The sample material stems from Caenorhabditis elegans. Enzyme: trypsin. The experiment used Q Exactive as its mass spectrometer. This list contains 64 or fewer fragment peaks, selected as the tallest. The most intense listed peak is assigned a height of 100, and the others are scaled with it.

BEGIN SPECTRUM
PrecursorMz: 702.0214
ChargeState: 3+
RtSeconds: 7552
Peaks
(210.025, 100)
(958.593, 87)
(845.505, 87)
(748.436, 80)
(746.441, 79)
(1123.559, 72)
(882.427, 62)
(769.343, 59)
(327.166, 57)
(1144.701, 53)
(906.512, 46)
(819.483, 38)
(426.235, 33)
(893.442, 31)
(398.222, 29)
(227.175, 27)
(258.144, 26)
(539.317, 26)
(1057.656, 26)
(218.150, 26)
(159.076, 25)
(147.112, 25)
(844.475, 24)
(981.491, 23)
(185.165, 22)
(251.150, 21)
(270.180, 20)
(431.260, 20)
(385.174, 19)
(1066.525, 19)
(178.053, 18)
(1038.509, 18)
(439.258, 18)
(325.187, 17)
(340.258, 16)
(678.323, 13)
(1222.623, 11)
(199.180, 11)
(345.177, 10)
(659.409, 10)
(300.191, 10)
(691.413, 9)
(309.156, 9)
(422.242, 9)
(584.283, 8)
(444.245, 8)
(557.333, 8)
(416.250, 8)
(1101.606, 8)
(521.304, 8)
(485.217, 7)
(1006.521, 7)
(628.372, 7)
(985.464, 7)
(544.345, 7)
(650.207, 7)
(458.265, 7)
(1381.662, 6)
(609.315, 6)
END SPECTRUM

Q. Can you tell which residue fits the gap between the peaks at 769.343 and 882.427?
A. The spacing of 113.084 matches leucine or isoleucine (L/I), whose residue mass is 113.084.

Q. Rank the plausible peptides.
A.
1) LHFPGGC(+57.02)LVGC(+57.02)SAGFLNVAK 0.99

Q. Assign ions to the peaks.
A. 748.436 (y7), 1123.559 (y11), 882.427 (b8), 769.343 (b7), 906.512 (y9), 398.222 (b3), 218.150 (y2), 147.112 (y1), 981.491 (b9), 251.150 (b2), 270.180 (int(LVG)), 431.260 (y4), 385.174 (b7^2), 1066.525 (y10), 1038.509 (b10), 1222.623 (y12), 300.191 (y3-NH3), 691.413 (y6), 584.283 (int(PGGC(+57.02)LV)), 485.217 (int(PGGC(+57.02)L)), 544.345 (y5), 609.315 (b6)
Likely also present: TGVSVLVSTLNIAK, charge 2, m/z 701.42; its peaks: 159.076 (b2), 258.144 (b3), 345.177 (b4), 444.245 (b5), 557.333 (b6), 659.409 (y6), 746.441 (y7), 844.475 (b9), 845.505 (y8), 958.593 (y9), 1057.656 (y10)